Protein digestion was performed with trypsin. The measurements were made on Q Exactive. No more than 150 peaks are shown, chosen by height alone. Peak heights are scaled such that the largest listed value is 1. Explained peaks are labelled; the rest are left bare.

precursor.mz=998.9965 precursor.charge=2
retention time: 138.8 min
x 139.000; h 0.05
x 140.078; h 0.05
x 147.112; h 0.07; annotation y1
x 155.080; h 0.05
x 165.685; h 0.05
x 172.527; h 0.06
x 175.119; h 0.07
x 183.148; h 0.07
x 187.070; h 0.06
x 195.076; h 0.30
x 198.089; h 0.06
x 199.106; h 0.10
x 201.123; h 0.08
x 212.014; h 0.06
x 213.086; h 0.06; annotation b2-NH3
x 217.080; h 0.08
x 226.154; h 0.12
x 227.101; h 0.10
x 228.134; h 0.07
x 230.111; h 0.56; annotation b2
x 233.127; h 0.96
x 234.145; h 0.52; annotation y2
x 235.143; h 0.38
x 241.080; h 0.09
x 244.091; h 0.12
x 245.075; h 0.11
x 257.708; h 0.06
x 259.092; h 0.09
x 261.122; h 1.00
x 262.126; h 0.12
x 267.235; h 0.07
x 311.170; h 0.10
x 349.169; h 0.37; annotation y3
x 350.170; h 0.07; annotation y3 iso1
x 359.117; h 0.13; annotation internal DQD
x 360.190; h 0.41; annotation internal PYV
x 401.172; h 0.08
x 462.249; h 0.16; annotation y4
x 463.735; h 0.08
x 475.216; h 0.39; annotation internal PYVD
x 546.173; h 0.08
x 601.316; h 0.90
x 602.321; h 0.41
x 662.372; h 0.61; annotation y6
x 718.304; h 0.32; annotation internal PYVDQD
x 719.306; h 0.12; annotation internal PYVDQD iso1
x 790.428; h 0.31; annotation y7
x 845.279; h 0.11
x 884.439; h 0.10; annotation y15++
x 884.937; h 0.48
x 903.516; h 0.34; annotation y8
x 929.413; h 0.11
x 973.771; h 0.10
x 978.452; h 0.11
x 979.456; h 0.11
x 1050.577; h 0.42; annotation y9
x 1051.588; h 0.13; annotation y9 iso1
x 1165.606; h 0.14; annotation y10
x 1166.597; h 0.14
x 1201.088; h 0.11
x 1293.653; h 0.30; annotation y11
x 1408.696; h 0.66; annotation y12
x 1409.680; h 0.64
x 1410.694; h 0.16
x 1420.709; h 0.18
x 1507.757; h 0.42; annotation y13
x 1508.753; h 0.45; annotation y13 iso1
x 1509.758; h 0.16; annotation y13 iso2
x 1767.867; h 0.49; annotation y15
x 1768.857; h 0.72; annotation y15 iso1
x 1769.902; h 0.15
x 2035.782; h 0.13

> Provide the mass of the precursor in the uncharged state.
Neutral mass: 1995.978 Da; formula: (m/z − 1.00728) × 2.

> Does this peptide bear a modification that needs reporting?
None.

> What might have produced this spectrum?
TQPYVDQDFLQSLIDSK
Conf.: almost certain
Close rivals: nothing close

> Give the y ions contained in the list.
y1, y2, y3, y4, y6, y7, y8, y9, y10, y11, y12, y13 and y15.